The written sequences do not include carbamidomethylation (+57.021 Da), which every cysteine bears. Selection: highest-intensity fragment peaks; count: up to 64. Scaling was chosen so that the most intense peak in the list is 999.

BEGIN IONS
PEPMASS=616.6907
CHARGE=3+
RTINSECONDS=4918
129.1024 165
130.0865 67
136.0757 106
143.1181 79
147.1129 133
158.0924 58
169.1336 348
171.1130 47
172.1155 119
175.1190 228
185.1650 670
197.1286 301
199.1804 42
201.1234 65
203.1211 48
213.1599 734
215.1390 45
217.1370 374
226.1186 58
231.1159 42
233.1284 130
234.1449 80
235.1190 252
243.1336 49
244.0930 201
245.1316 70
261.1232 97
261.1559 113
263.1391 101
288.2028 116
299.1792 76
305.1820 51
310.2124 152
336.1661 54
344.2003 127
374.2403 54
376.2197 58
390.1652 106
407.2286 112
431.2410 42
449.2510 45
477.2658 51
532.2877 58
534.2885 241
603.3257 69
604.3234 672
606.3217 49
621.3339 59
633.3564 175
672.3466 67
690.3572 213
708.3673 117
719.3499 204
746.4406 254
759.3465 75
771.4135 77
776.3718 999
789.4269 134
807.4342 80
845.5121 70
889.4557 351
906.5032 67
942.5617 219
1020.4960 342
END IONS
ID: PHTLTASVVPVLVGTAASK - 0.99
Modified residues: none
Share of listed intensity explained: 28%
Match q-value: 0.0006
Protein match: 1,4-dihydroxy-2-naphthoate octaprenyltransferase (menA, A0A641AA84)
Observed mass: 1847.050 Da
Order taken from the database: P1-H2, T5-A6
What each peak is: 746.4406 is y8, 235.1190 is b2, 534.2885 is y6, 942.5617 is y10, 690.3572 is b7-H2O, 633.3564 is y7, 129.1024 is y1-H2O, 310.2124 is int. PVL, 789.4269 is b8-H2O, 147.1129 is y1, 708.3673 is b7, 807.4342 is b8, 234.1449 is y2, 845.5121 is y9, 603.3257 is b6-H2O, 906.5032 is b9, 130.0865 is y1-NH3, 621.3339 is b6, 532.2877 is b5-H2O, 376.2197 is y4, 336.1661 is b3, 477.2658 is y5, 305.1820 is y3, 449.2510 is b4, 431.2410 is b4-H2O

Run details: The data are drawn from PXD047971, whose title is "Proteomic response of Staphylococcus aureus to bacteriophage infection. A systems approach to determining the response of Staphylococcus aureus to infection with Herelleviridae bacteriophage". Organism(s): Staphylococcus aureus. Conditions of this sample: strain: SA191REV (sequence type 239); material: cells; medium: LB. Proteolysis: trypsin. Analysis was carried out on Q Exactive HF.